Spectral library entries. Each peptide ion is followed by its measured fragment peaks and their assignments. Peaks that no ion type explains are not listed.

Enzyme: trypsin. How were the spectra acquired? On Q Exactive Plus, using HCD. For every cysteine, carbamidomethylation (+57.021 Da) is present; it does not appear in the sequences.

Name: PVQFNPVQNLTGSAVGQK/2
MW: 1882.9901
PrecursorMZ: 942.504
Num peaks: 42
130.09 7 y1-NH3
147.11 14 y1
169.13 35 a2
171.11 7 internal AV
197.13 31 b2
215.14 5 internal LT
228.13 10 internal VQ
248.14 7 internal QF-CO
258.14 5 y2-NH3
276.13 13 internal QF
311.17 6 internal NPV
325.18 83 b3
332.19 33 y3
390.17 13 internal QFN
431.26 14 y4
444.26 9 a4
472.25 24 b4
502.30 11 y5
558.30 8 a5
569.27 26 b5-NH3
586.29 32 b5
589.33 7 y6
646.35 28 y7
649.85 7 y13^2
666.33 6 b6-NH3
683.35 7 b6
747.40 34 y8
782.42 6 b7
835.43 6 y16-H2O^2
860.48 17 y9
910.48 7 b8
974.52 26 y10
1024.52 6 b9
1085.56 14 y11-NH3
1102.58 22 y11
1201.64 10 y12
1280.69 6 y13-H2O
1281.68 12 y13-NH3
1298.70 100 y13
1395.72 5 y14-NH3
1412.74 26 y14
1559.81 18 y15
How sure: very strong

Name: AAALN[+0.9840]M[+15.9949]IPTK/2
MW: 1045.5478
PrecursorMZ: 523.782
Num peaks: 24
74.06 8 immonium T
84.08 18 immonium K-NH3
86.10 100 immonium L/I
115.09 48 a2
129.10 30 y1-H2O
130.09 11 y1-NH3
143.08 56 b2
147.11 27 y1
157.13 31 internal AL-CO
185.13 8 internal AL
201.12 19 internal LN[+0.9840]-CO
214.12 36 b3
229.12 6 internal LN[+0.9840]
263.07 5 internal N[+0.9840]M[+15.9949]
345.21 48 y3
376.15 4 internal LN[+0.9840]M[+15.9949]
417.22 6 y7^2
458.29 5 y4
605.33 8 y5
656.36 10 y6-CH4SO
720.36 42 y6
769.45 4 y7-CH4SO
840.48 7 y8-CH4SO
904.48 8 y8
How sure: very strong

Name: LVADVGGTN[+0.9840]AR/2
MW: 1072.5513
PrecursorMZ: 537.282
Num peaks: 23
86.10 100 immonium L/I
129.10 42 internal VG-CO
131.08 4 internal GT-CO
143.12 12 internal VA-CO
157.10 4 internal VG
159.08 8 internal GT
171.11 10 internal VA
175.12 22 y1
185.16 79 a2
187.07 5 internal AD
187.11 32 internal DV-CO
213.16 35 b2
215.10 16 internal DV
246.16 61 y2
284.20 4 b3
286.14 9 internal VAD
361.18 4 y3
399.22 9 b4
519.25 6 y5
576.27 27 y6
675.34 18 y7
790.36 11 y8
861.40 36 y9
How sure: very strong

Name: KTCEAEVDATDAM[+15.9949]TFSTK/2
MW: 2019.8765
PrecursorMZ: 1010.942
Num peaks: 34
147.11 44 y1
213.12 18 b2-NH3
230.15 24 b2
248.16 27 y2
262.08 21 internal TC
335.19 60 y3
361.11 17 internal CEA
391.13 18 internal TCE
482.26 42 y4
490.16 14 internal CEAE
519.22 21 b4
583.30 31 y5
590.26 27 b5
719.31 51 b6
730.34 24 y6
737.38 51 y7-CH4SO
801.37 100 y7
818.36 71 b7
852.41 41 y8-CH4SO
916.41 50 y8
933.39 60 b8
978.94 40 precursor-CH4SO^2
1004.43 18 b9
1017.46 46 y9
1088.49 61 y10
1105.49 40 b10
1139.52 51 y11-CH4SO
1203.52 84 y11
1220.51 47 b11
1238.59 20 y12-CH4SO
1302.59 43 y12
1374.58 19 b13-CH4SO
1485.65 15 y14-NH3
1502.67 31 y14
How sure: very strong

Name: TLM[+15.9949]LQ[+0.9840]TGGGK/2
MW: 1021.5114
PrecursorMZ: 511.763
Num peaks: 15
74.06 16 a1
84.08 33 immonium K-NH3
86.10 100 immonium L/I
129.10 57 y1-H2O
130.09 15 y1-NH3
147.11 34 y1
187.11 7 y2-NH3
187.14 73 a2
197.13 64 b2-H2O
215.14 30 b2
419.22 9 y5
548.27 8 y6
661.35 11 y7
744.39 13 y8-CH4SO
808.38 15 y8
How sure: very strong

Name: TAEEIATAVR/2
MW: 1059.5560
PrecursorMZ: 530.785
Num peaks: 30
74.06 14 a1
84.04 8 immonium E-H2O
86.10 100 immonium L/I
102.06 11 immonium E
143.12 8 internal AV-CO
145.10 53 a2
155.08 5 b2-H2O
157.13 5 internal IA-CO
158.09 5 y1-NH3
171.11 8 internal AV
173.09 52 b2
175.12 38 y1
185.13 9 internal IA
201.09 9 internal AE
215.14 8 internal EI-CO
241.08 5 internal EE-H2O
243.13 5 internal EI
244.13 5 internal ATA
259.09 13 internal EE
284.12 5 b3-H2O
302.13 13 b3
330.13 5 internal AEE
345.22 8 y3
431.18 6 b4
446.27 21 y4
517.31 51 y5
630.39 33 y6
759.43 33 y7
870.46 4 y8-H2O
888.47 32 y8
How sure: very strong